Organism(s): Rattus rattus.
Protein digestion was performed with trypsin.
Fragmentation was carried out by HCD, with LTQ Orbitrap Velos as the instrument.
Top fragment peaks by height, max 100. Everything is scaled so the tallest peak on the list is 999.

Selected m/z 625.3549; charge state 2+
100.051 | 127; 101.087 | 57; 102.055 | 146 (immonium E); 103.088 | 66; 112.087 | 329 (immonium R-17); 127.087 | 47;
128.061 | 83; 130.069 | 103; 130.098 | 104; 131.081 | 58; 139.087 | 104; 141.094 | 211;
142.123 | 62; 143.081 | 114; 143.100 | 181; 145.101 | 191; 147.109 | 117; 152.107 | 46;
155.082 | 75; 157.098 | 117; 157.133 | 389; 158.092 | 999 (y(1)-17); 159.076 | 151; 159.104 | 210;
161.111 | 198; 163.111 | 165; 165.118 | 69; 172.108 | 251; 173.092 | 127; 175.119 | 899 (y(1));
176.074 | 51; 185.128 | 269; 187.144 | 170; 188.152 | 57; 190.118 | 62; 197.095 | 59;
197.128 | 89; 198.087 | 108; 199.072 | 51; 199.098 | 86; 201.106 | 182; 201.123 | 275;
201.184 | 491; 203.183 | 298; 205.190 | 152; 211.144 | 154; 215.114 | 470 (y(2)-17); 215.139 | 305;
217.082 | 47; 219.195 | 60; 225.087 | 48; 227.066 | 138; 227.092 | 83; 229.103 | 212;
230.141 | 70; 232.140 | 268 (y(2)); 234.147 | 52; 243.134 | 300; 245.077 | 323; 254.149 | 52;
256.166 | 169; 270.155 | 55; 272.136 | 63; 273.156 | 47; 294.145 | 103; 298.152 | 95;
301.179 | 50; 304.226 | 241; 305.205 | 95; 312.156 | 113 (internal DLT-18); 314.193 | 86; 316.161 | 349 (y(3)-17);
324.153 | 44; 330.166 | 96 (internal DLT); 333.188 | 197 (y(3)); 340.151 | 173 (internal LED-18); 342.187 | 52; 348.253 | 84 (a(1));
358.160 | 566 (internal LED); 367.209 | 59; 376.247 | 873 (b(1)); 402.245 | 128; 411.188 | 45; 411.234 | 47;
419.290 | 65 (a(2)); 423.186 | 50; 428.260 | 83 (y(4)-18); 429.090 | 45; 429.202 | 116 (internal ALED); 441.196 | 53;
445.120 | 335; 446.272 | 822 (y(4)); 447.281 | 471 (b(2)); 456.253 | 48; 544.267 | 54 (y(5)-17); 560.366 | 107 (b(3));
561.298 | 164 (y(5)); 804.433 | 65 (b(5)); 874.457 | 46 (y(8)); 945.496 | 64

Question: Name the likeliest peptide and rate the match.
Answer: [iTRAQ8plex]-AALEDLTGR
Confidence: high
Close rivals: none

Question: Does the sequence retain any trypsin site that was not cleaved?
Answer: Zero.